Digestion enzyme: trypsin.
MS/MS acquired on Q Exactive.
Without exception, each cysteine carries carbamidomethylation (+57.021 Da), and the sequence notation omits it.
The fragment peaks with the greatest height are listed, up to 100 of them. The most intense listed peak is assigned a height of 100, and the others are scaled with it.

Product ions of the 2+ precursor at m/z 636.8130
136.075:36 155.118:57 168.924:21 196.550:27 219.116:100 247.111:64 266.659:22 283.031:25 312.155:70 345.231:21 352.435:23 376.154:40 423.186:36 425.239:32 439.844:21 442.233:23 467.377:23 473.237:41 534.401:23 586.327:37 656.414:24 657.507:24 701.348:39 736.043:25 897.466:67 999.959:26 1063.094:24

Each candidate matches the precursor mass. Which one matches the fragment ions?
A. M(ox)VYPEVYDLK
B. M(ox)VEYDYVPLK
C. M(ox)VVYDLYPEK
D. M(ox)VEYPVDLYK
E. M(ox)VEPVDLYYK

Option E: M(ox)VEPVDLYYK.

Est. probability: 99%
Identified fragments:
- immonium Y, 136.075
- a2, 219.116
- b2, 247.111
- b3-CH4SO, 312.155
- b3, 376.154
- internal VEPV, 425.239
- y3, 473.237
- y4, 586.327
- y5, 701.348
- y7, 897.466